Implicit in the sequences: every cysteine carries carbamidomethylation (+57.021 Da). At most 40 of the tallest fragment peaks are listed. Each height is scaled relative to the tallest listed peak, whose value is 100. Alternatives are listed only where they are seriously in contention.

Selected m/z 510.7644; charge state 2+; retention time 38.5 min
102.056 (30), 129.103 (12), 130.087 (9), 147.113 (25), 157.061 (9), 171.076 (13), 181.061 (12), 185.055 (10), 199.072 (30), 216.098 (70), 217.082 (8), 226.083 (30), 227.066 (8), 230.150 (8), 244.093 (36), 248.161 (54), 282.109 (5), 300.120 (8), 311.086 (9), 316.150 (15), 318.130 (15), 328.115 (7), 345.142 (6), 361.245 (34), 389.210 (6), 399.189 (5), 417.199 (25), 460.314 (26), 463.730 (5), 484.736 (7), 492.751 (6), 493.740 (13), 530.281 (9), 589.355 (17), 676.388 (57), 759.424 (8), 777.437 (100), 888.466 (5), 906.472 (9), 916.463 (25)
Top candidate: NETSEVITK
Reliability: near certain
PTMs: none; Theoretical neutral mass: 1019.5135 Da; Error: +0.7 ppm; Intensity explained: 83%; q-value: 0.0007; Species: Gallus gallus; Stretches of unproven order: none
Fragment ions:
  102.056 Imm-E
  129.103 y1-H2O
  130.087 y1-NH3
  147.113 y1
  199.072 internal-SE-H2O
  216.098 a2
  217.082 internal-SE
  226.083 b2-H2O
  227.066 b2-NH3
  230.150 y2-H2O
  244.093 b2
  248.161 y2
  300.120 internal-ETS-H2O
  316.150 internal-SEV
  318.130 internal-ETS
  328.115 b3-NH3
  345.142 b3
  361.245 y3
  417.199 internal-TSEV
  460.314 y4
  589.355 y5
  676.388 y6
  759.424 y7-H2O
  777.437 y7
  888.466 y8-H2O
  906.472 y8

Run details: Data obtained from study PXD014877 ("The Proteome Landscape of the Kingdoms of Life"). Sample details: organism: Gallus gallus; fraction: high-pH fraction 7. The protease used was trypsin. Mass spectrometer: Q Exactive. Fragmentation method: HCD.